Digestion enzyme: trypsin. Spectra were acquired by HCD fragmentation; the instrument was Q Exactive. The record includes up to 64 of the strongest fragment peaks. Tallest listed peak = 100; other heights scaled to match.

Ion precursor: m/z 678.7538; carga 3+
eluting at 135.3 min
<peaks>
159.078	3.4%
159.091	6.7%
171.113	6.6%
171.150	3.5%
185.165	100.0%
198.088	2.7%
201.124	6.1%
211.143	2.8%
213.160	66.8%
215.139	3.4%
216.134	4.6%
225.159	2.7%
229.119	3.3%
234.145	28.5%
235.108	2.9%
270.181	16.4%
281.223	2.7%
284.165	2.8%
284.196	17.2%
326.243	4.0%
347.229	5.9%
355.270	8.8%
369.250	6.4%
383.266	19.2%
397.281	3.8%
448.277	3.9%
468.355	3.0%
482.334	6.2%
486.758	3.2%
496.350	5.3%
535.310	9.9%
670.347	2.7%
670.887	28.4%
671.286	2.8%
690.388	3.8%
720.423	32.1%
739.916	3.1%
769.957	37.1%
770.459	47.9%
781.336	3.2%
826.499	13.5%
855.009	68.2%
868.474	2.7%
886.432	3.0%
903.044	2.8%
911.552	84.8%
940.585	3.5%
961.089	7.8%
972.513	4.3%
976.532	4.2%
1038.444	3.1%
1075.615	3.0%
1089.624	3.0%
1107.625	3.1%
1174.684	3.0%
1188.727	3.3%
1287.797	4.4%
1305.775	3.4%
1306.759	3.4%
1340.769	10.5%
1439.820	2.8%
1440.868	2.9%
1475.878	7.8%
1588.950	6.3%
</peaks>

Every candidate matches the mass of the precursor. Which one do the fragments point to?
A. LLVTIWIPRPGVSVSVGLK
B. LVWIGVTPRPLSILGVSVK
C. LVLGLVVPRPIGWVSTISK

LVLGLVVPRPIGWVSTISK, candidate C. Matches (b and y ions) = 3 for A, 3 for B and 16 for C.

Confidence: almost certain, 99%
Fragment matches:
234.145: y2
347.229: y3
448.277: y4
535.310: y5
1340.769: y12
670.887: y12^2+
720.423: y13^2+
769.957: y14^2+
826.499: y15^2+
855.009: y16^2+
911.552: y17^2+
961.089: y18^2+
213.160: b2
326.243: b3
383.266: b4
496.350: b5
216.134: y2-H2O
903.044: y17-NH3^2+
185.165: a2
355.270: a4
468.355: a5
171.113: internal-LG
201.124: internal-IS
211.143: internal-PI
215.139: internal-TI
270.181: internal-VLG
284.196: internal-LGL
369.250: internal-GLVV
159.091: W immonium
770.459: y14^2+ isotope